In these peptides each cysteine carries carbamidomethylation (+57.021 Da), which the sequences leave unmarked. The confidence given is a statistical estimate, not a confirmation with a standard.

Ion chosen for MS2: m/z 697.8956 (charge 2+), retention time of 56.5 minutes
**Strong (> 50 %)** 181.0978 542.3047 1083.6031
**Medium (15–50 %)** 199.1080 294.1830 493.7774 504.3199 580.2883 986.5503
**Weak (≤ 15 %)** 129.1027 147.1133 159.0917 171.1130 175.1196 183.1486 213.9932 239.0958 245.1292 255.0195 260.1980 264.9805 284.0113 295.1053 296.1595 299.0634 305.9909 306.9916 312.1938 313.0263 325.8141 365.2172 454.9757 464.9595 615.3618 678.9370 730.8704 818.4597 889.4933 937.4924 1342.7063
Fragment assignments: 147.1133 (y1 +K), 260.1980 (y2 +L), 504.3199 (y4 +PF), 818.4597 (y6 +WQ), 889.4933 (y7 +A), 986.5503 (y8 +P), 493.7774 (y8^2), 1083.6031 (y9 +P), 542.3047 (y9^2), 199.1080 (b2 +PT), 312.1938 (b3 +L), 129.1027 (y1-H2O), 181.0978 (b2-H2O), 294.1830 (b3-H2O), 171.1130 (a2), 245.1292 (int(PF)), 580.2883 (int(PPAWQ)), 159.0917 (immonium W)
Putative peptide: PTLPPAWQPFLK
Chance of being right: 99%
Formula: C70H103N15O15 | Calculated mass: 1393.7758 Da | Share of listed intensity explained: 82% | Cleavages seen: 8 of 11 | Protein: Baculoviral IAP repeat-containing protein 5 (BIRC5, O15392) | Location: 4-15 | Protein's organism: Homo sapiens | Precursor neutral mass: 1393.777 Da | Order not shown by the fragments: P1-T2, W7-Q8, P9-F10

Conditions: The sample was sourced from Homo sapiens. Note that fragmentation was by HCD.